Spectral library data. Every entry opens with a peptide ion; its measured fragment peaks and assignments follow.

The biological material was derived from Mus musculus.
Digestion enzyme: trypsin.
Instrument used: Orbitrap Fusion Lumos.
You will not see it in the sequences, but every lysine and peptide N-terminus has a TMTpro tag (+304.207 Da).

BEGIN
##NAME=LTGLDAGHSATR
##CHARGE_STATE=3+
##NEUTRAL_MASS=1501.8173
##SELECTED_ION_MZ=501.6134
ProductMz	relative abundance	Ion
110.071	53	imm. H
115.086	2
143.118	5	internal-GL-CO
145.077	2
158.092	4	y1-NH3
161.140	2
167.093	7	internal-GH-CO
171.113	4	internal-GL
175.119	22	y1
178.061	4
187.071	3	internal-DA
188.123	2
195.087	12	internal-GH
225.098	4	internal-HS
229.118	5	internal-LD
229.167	2
230.170	9
232.176	2
233.180	5
235.186	2
238.130	2
248.113	2
259.140	6	y2-NH3
264.109	2	internal-GHS-H2O
266.124	5	internal-AGH
276.166	5	y2
282.119	3	internal-GHS
305.214	15	tag ion
321.209	7
323.225	6
323.908	2
335.146	2
347.203	20	y3
348.843	2
353.157	7	internal-AGHS
363.830	13
366.267	5
381.150	2	internal-DAGH
387.187	7	internal-TGLD
388.287	2
390.175	2
390.303	11	a1
416.225	5	y4-H2O
418.298	43	b1
423.808	2
423.834	22
434.235	89	y4
441.267	2
441.819	2
444.219	4
451.319	3
454.204	2
464.235	2	y9^2+
468.182	2
469.776	2
475.319	2
519.346	28	b2
532.341	4
534.265	2	y11-H2O^2+
535.301	2	b8^2+
548.372	4	a3
553.284	17	y5-H2O
554.267	3	y5-NH3
558.356	17	b3-H2O
569.811	2	b9-H2O^2+
571.294	65	y5
575.365	2
576.366	100	b3
593.278	10
605.331	2	b10-H2O^2+
610.304	11	y6-H2O
628.315	70	y6
636.360	4
661.456	10	a4
681.343	8	y7-H2O
682.326	2	y7-NH3
689.450	19	b4
699.352	67	y7
709.337	2
786.469	2	b5-H2O
796.368	7	y8-H2O
804.477	61	b5
814.378	56	y8
824.361	3
846.524	2
875.513	13	b6
914.522	4	b7-H2O
927.459	4	y9
932.535	26	b7
984.483	17	y10
1041.505	2
1041.597	2
1067.519	4	y11-H2O
1085.529	32	y11
1182.730	2
1184.704	2
1198.609	3
1341.866	4
1346.698	2
1484.810	6
END
Probability: 99%

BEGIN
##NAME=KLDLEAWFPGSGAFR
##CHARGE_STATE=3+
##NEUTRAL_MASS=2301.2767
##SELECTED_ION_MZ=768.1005
ProductMz	relative abundance	Ion
110.071	15
112.087	10	imm. R-NH3
120.081	42	imm. F
136.075	8
159.091	17	imm. W
175.119	50	y1
178.305	10
183.149	9
201.098	21
211.107	10
230.170	51
242.113	8	internal-PGS
305.160	7	y2-NH3
305.214	48	tag ion
323.225	17
337.150	16
345.104	10
346.178	10	y7^2+
370.172	12	internal-PGSGA
376.251	35
388.288	20
398.213	7
411.807	8
418.299	14
420.242	20
447.324	9
450.247	11	y4
451.320	42
455.148	7
475.320	35
481.812	7
489.243	7
519.312	7
531.380	9
534.266	7
534.344	14
537.279	8	y5
538.352	39
586.248	11
590.382	8
594.298	11	y6
622.387	19
626.403	11
631.321	10
637.421	9
644.463	8
667.382	7
672.378	10
674.326	21	y7-NH3
684.400	8
691.352	100	y7
704.289	7
715.508	8
736.432	72
737.516	8	b1
792.474	8
804.491	10
830.527	8
832.534	9
835.500	32
838.419	32	y8
843.442	7
854.500	7
900.389	12
900.492	13
949.572	7
960.462	9
965.626	65	b3
971.992	7
977.596	8
1000.045	9
1024.501	23	y9
1037.562	7
1071.580	18
1095.535	44	y10
1110.524	18
1158.586	7
1207.756	58	b5
1224.577	7	y11
1225.578	16
1278.792	51	b6
1337.661	46	y12
1399.059	7
1401.705	8
1436.876	15	a7
1451.812	9
1452.695	14	y13
1464.868	25	b7
1565.764	11	y14
1566.780	25
1612.946	11
1621.878	11
1686.899	17
1690.738	7
1981.013	13
1983.008	34
1986.028	10
1988.030	12
2125.134	9
2143.147	51
END
Probability: 99%

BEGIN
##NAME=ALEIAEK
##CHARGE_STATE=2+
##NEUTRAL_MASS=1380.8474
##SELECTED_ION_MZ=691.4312
ProductMz	relative abundance	Ion
110.071	4
120.080	77
136.075	46
173.149	3
175.118	7
189.086	5
199.071	7
217.081	11
217.096	3
226.082	5
230.170	33
232.176	7
234.123	8
243.134	4
244.092	4
251.102	9
262.118	5
265.118	6
286.103	3
293.697	4
303.171	4
305.214	100	tag ion
328.129	4
328.208	5
329.233	3
348.256	11	a1
376.251	47	b1
377.145	4
388.287	54
390.303	23
392.729	4
405.315	4
407.330	3
417.313	10
418.298	86
433.310	3	y1-H2O
442.274	6
451.319	54	y1
455.265	3
461.303	22
461.339	5	a2
489.335	23	b2
489.372	6
517.327	4
517.366	67
522.354	4
534.356	43
538.275	3
541.796	3
562.352	10	y2-H2O
576.405	3
580.362	21	y2
586.387	16
590.381	8	a3
593.394	5
604.398	45
605.344	4
618.377	62	b3
651.398	38	y3
655.408	4
663.434	7
673.421	31
682.424	3	precursor-H2O^2+
697.418	30
703.464	7	a4
731.461	40	b4
764.481	20	y4
792.476	5
802.495	24	b5
812.447	19
820.472	36
875.508	3	y5-H2O
884.488	4
893.523	12	y5
903.547	3	a6
906.519	8
916.503	3
927.473	17
931.541	17	b6
934.513	42
949.551	3
1006.607	17	y6
1058.519	3
1075.540	3
1077.644	11
1121.672	13
1126.675	4
1150.685	3
1152.687	9
1197.609	5
1203.700	6
1209.708	4
1220.715	24
1221.715	47
1221.873	3
1224.727	20
1265.175	3
1281.802	21
1295.606	4
1311.636	5
END
Probability: 98%

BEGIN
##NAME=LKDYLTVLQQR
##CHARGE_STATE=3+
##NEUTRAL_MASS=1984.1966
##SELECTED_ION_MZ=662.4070
ProductMz	relative abundance	Ion
110.071	9
120.081	10
124.087	8
136.075	6	imm. Y
158.092	7	y1-NH3
175.119	36	y1
199.108	5
220.183	5
230.170	34
232.177	9
268.140	5
286.152	8	y2-NH3
288.202	4
303.177	7	y2
304.213	5
305.214	35	tag ion
321.210	5
323.225	18
376.250	4
380.156	5
388.289	7
390.303	16	a1
396.198	7
418.298	38	b1
420.241	11
431.238	6	y3
440.282	7
451.320	36
454.769	4
463.772	14
468.277	30
479.769	14
508.280	7
510.267	5
531.383	4
532.897	8
533.326	14
544.321	14	y4
549.340	4
564.406	6
577.325	4
580.361	6
606.340	7
634.373	17
643.388	10	y5
650.417	6
657.058	4
744.436	26	y6
761.434	4
775.451	14	y10-H2O^2+
804.491	5
807.458	5
809.510	5
846.497	4
857.515	11	y7
904.029	7
912.537	46
929.038	5
930.543	5
965.628	45	b3
1020.584	70	y8
1060.580	10
1083.631	5
1087.653	5
1128.692	17	b4
1135.608	22	y9
1140.623	4
1163.773	7
1166.789	5
1167.772	5
1241.777	9	b5
1323.910	23
1342.822	22	b6
1411.781	5
1413.808	4
1423.890	10	b7-H2O
1441.893	13	b7
1455.748	5
1500.754	4
1554.973	10	b8
1567.914	11	y10
1568.824	8
1592.900	6
1600.899	4
1601.926	7
1645.911	8
1653.926	7
1655.932	8
1662.923	17
1664.922	45
1668.942	17
1670.950	27
1680.995	10
1692.885	5
1693.930	7
1702.967	5
1704.968	5
1754.035	11
1812.042	10
1825.067	100
END
Probability: 99%

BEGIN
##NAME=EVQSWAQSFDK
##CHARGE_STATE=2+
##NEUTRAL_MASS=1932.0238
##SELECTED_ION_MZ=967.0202
ProductMz	relative abundance	Ion
110.060	3
115.387	4
116.213	3
117.832	4
118.410	4
120.081	6	imm. F
120.142	3
138.055	58
139.126	4
155.081	5
165.713	4
168.066	6
169.134	5
178.165	4
178.307	11
186.075	7
191.263	5
198.775	5
204.086	21
223.085	5
228.132	7	internal-VQ
230.170	47
232.176	7
233.180	30
305.214	59	tag ion
323.224	13
357.158	7
386.725	6
388.288	23
393.906	5
394.713	6
406.262	15	a1
418.297	17
434.257	96	b1
434.288	4	y1-NH3
446.048	5
451.319	100	y1
452.285	6
458.347	5
461.306	7
505.331	19	a2
533.325	57	b2
548.371	14
560.275	6
566.346	32	y2
612.302	7
619.769	7
633.388	12	a3
660.407	11
661.383	68	b3
692.329	9
713.416	30	y3
718.477	6
720.423	13	a4
730.407	16	b4-H2O
748.416	50	b4
800.447	49	y4
906.497	20	a5
910.494	9	y5-H2O
916.485	19	b5-H2O
928.504	19	y5
934.490	22	b5
958.523	11
999.537	37	y6
1005.533	38	b6
1022.557	7
1089.636	7
1133.589	27	b7
1185.618	27	y7
1215.767	7
1272.652	28	y8
1349.678	9	b9-H2O
1372.789	9
1400.706	9	y9
1465.696	7	b10-NH3
1482.720	16	b10
1499.777	11	y10
1500.740	9
1759.893	10
1771.875	13
1772.892	30
END
Probability: 99%